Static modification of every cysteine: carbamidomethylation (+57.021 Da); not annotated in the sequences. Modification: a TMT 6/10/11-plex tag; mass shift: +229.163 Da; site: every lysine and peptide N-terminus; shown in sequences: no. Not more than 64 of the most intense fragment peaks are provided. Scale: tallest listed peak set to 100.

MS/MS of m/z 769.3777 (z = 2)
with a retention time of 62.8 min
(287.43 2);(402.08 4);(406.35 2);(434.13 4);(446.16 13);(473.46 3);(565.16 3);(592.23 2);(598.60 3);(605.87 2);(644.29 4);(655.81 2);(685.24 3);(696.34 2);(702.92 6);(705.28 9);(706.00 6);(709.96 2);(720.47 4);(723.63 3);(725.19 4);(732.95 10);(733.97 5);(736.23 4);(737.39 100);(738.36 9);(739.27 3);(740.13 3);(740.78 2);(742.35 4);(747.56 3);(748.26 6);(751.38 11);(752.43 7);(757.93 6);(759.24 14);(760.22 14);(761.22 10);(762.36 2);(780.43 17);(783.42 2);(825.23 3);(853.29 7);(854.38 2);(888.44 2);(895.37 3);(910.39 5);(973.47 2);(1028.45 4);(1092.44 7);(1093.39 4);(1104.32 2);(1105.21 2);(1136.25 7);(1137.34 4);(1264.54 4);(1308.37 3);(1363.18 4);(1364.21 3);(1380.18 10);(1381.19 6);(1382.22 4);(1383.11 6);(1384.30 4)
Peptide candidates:
1. GFMCQGPEQVR: 90%
Elemental formula: C62[13C]4H105N18[15N]O19S2
Bonds covered: 7 of 10
Measured neutral mass: 1536.741 Da
Peak annotations:
(287.43 2) <?>;(402.08 4) <y3+>;(406.35 2) <?>;(434.13 4) <b2+>;(446.16 13) <?>;(473.46 3) <?>;(565.16 3) <b3+>;(592.23 2) <?>;(598.60 3) <?>;(605.87 2) <?>;(644.29 4) <?>;(655.81 2) <?>;(685.24 3) <y6+>;(696.34 2) <?>;(702.92 6) <?>;(705.28 9) <?>;(706.00 6) <?>;(709.96 2) <?>;(720.47 4) <?>;(723.63 3) <?>;(725.19 4) <b4+>;(732.95 10) <?>;(733.97 5) <?>;(736.23 4) <?>;(737.39 100) <?>;(738.36 9) <?>;(739.27 3) <?>;(740.13 3) <?>;(740.78 2) <?>;(742.35 4) <?>;(747.56 3) <?>;(748.26 6) <?>;(751.38 11) <?>;(752.43 7) <?>;(757.93 6) <?>;(759.24 14) <?>;(760.22 14) <?>;(761.22 10) <?>;(762.36 2) <?>;(780.43 17) <?>;(783.42 2) <?>;(825.23 3) <?>;(853.29 7) <b5+>;(854.38 2) <b5+ 13C>;(888.44 2) <?>;(895.37 3) <?>;(910.39 5) <b6+>;(973.47 2) <y8+>;(1028.45 4) <?>;(1092.44 7) <?>;(1093.39 4) <?>;(1104.32 2) <y9+>;(1105.21 2) <?>;(1136.25 7) <?>;(1137.34 4) <?>;(1264.54 4) <b9+>;(1308.37 3) <?>;(1363.18 4) <?>;(1364.21 3) <?>;(1380.18 10) <?>;(1381.19 6) <?>;(1382.22 4) <?>;(1383.11 6) <?>;(1384.30 4) <?>

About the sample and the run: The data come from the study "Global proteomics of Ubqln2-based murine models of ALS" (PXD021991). Organisms in this study: Homo sapiens and Mus musculus. Conditions of this sample: material: hippocampus; tmt channels: Ubqln2 knockout and wild type littermates mixed; method: TMT10-plex SPS-MS3, Orbitrap Fusion; fraction: 8. The digestion used trypsin. Method used for fragmentation: CID. Fragment masses are of low resolution, good to about 0.5 m/z.